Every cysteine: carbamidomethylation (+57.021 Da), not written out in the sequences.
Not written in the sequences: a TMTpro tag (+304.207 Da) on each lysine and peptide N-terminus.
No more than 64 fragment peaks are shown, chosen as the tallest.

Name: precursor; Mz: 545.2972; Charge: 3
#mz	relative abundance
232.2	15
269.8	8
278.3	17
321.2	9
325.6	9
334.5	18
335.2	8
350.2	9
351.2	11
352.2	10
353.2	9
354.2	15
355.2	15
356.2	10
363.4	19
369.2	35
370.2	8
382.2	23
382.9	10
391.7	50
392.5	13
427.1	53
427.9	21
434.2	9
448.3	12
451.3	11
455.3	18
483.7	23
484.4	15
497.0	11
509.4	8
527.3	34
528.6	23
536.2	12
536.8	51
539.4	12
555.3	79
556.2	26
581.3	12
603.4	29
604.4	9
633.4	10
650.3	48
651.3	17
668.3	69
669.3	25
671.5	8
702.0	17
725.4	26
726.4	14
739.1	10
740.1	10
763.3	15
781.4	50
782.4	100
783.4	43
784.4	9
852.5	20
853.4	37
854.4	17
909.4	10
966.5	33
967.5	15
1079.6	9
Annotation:
y(2): 232.2
y(3): 369.2
y(4): 555.3
y(4)^2: 278.3
y(6): 725.4
y(6)^2: 363.4
y(7): 782.4
y(7)^2: 391.7
y(8): 853.4
y(8)^2: 427.1
y(10)^2: 527.3
b(1): 434.2
b(2): 581.3
b(4): 781.4
b(5): 852.5
b(6): 909.4
b(6)^2: 455.3
b(8): 1079.6
b(9)^2: 633.4
b(10)^2: 702.0
y(3)-H2O: 351.2
y(9)^2 or b(7)^2: 483.7
y(5)-H2O or b(3)-H2O: 650.3
y(5) or b(3): 668.3
y(9) or b(7): 966.5
precursor-H2O^3: 539.4
y(3) isotope: 370.2
y(4) isotope: 556.2
y(6) isotope: 726.4
y(7) isotope: 783.4
y(8) isotope: 854.4
Peptide matches:
1. EFSLAGGIWHGR, 0.99
Modified residues: only the fixed ones
Share of listed intensity explained: 66%
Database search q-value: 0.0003
From protein: Ataxin-2-like protein (ATXN2L, Q8WWM7)
Protein positions: 1048-1059
Organism: Homo sapiens
Order not fixed by the main ion series: S3-L4, G7-I8, G11-R12

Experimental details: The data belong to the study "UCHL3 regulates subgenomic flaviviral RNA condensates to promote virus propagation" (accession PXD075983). The biological source of the sample is Homo sapiens. Sample details: strain: HEK293; material: streptavidin pulldown of cell lysate; extract: biotinylated proteins (BASU proximity labelling, streptavidin enrichment); mixed conditions: ZIKV sfRNA-BoxB or control RNA motif, Zika virus or mock infection. The proteins had been digested by trypsin. Spectra were acquired by CID fragmentation; the instrument was Q Exactive HF. The fragment scans are low resolution (about ±0.5 m/z).